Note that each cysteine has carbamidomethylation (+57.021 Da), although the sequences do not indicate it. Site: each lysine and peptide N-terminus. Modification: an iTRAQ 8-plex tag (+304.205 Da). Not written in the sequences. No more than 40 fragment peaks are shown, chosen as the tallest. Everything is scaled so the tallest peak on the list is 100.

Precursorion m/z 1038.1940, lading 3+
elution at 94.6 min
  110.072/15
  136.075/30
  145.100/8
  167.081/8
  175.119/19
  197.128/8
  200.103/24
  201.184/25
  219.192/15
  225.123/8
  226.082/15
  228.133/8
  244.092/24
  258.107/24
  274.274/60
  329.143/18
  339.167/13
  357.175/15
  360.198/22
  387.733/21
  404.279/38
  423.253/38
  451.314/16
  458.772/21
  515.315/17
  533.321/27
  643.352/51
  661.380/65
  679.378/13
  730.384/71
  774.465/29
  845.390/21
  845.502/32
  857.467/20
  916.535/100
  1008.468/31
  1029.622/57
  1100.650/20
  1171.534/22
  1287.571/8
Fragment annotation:
- b6, 916.535
- y7, 730.384
- b3, 661.380
- b7, 1029.622
- y6, 643.352
- b1, 404.279
- b5, 845.502
- y9, 1008.468
- imm. Y, 136.075
- b4, 774.465
- b2, 533.321
- EQ internal, 258.107
- NE internal, 244.092
- AQ internal, 200.103
- y10, 1171.534
- y3, 360.198
- b8, 1100.650
- y1, 175.119
- AQE internal, 329.143
- b2-H2O, 515.315
- ELN internal, 357.175
- NE-H2O internal, 226.082
- ELN-H2O internal, 339.167
- LN internal, 228.133
Best hit: VEQIAAIAQELNELDYYDSPSVNAR
Conf.: 99%
Other candidates: n/a
Modifications: only the fixed ones; Theoretical neutral mass: 3111.5667 Da; Error: -2.1 ppm; Intensity explained: 72%; Backbone bonds with an ion: 14 of 24; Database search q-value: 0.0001; Organism: Homo sapiens; Precursor neutral mass: 3111.560 Da

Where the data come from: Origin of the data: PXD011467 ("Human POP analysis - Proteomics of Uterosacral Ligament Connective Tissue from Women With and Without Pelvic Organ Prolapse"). The sample originates from Homo sapiens. Experimental condition: material: uterosacral ligament connective tissue. Cleaved with trypsin. Instrument | Q Exactive.